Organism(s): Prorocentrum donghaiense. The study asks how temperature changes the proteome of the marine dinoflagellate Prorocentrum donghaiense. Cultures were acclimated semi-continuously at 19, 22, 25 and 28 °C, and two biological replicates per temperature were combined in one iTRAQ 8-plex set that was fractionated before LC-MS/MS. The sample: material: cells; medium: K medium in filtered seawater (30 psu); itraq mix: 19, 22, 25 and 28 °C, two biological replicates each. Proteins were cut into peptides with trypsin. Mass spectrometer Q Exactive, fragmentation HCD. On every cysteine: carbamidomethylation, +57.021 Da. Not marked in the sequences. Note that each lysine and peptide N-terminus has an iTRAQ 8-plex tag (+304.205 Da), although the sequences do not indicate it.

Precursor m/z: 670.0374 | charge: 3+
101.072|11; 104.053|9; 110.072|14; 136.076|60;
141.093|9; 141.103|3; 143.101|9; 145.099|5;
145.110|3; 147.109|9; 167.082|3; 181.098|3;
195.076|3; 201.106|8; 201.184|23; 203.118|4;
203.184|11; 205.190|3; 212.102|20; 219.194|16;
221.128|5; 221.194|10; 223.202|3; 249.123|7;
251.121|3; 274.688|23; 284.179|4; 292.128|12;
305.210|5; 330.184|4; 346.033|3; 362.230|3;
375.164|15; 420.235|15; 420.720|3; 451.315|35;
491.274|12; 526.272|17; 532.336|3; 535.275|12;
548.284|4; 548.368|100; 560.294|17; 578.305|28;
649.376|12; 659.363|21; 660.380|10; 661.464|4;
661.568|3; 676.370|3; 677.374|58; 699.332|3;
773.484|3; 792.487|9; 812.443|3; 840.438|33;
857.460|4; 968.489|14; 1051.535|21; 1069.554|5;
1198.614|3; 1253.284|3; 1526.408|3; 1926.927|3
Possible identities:
1. DASVYQTFMLPK: 0.99
PTMs: only the fixed ones
Chemical formula: C78[13C]14H146N20[15N]2O25S
Calculated mass: 2007.0961 Da
Matched intensity: 66%
Bond coverage: 10 of 11
Peak assignments: {"101.072": "imm(Q)", "104.053": "imm(M)", "136.076": "imm(Y)", "221.128": "int. TF-CO", "249.123": "int. TF", "274.688": "y2++", "292.128": "int. YQ", "305.210": "intact tag", "420.235": "b1+", "451.315": "y1+", "491.274": "b2+", "548.368": "y2+", "560.294": "b3-H2O+", "578.305": "b3+", "649.376": "a4+", "659.363": "b4-H2O+", "677.374": "b4+", "792.487": "y4+", "812.443": "a5+", "840.438": "b5+", "968.489": "b6+", "1051.535": "b7-H2O+", "1069.554": "b7+", "1198.614": "b8-H2O+"}